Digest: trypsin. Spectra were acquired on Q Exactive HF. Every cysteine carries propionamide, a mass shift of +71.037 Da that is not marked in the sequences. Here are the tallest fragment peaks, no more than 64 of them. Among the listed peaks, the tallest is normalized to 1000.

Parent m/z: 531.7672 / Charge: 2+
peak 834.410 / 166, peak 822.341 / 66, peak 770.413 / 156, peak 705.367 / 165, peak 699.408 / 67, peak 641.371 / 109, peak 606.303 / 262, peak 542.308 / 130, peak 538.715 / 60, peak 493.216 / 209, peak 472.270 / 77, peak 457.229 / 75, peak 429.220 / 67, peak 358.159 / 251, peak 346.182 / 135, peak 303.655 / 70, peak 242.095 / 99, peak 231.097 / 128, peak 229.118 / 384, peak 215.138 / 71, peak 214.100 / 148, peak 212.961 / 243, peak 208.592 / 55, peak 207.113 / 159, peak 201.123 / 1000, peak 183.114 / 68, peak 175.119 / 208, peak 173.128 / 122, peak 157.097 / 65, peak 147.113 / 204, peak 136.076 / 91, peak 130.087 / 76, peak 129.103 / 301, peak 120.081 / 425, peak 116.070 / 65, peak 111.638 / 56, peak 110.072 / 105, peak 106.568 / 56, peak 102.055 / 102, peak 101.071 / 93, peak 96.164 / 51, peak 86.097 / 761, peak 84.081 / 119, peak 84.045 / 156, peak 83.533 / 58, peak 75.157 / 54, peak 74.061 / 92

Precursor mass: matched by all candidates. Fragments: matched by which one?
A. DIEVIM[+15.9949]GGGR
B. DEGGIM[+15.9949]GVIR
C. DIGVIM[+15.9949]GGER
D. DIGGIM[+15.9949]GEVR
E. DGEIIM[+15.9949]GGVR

The answer is DIEVIM[+15.9949]GGGR, option A.

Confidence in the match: 99%
Peaks accounted for:
- immonium E-H2O, 84.045
- immonium L/I, 86.097
- immonium E, 102.055
- y1, 175.119
- a2, 201.123
- b2, 229.118
- y6^2, 303.655
- y4, 346.182
- b3, 358.159
- y5-CH4SO, 429.220
- b4, 457.229
- y5, 493.216
- y6, 606.303
- y7-CH4SO, 641.371
- y7, 705.367
- y8-CH4SO, 770.413
- y8, 834.410